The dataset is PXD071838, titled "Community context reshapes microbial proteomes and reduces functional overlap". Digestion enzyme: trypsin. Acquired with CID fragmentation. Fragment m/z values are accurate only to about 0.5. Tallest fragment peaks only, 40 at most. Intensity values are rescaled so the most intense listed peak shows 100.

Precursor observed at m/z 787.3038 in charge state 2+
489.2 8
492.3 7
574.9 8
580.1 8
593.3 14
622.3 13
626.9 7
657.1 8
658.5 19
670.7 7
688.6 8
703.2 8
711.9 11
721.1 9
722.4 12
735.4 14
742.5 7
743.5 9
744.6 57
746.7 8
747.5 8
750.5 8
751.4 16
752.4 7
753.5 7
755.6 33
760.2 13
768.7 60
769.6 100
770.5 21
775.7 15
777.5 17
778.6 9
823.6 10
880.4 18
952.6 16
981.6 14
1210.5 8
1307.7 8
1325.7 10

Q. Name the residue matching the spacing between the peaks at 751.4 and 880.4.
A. Gap of 129.0 observed, consistent with residue mass 129.0 for glutamate (E).

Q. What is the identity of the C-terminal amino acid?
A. Aspartate, written D.

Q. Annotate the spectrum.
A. 622.3 [y5+], 751.4 [y6+ +E], 880.4 [y7+ +E], 981.6 [y8+ +T], 1210.5 [y10+ +QT], 492.3 [b4+], 593.3 [b5+ +T], 823.6 [b7+ +TE], 952.6 [b8+ +E], 1325.7 [b11+ +DEE], 489.2 [y4-H2O+], 1307.7 [b11-H2O+], 752.4 [y6+ M+1]

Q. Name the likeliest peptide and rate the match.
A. TVYQTTEEDEEDD
Reliability: very strong
Close rivals: none

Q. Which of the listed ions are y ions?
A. y5, y6, y7, y8 and y10.

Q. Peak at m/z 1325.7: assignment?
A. m/z 1325.7 is assigned as b11+, that is, the first 11 residues (TVYQTTEEDEE), charge 1+.

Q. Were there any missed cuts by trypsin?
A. No site was missed.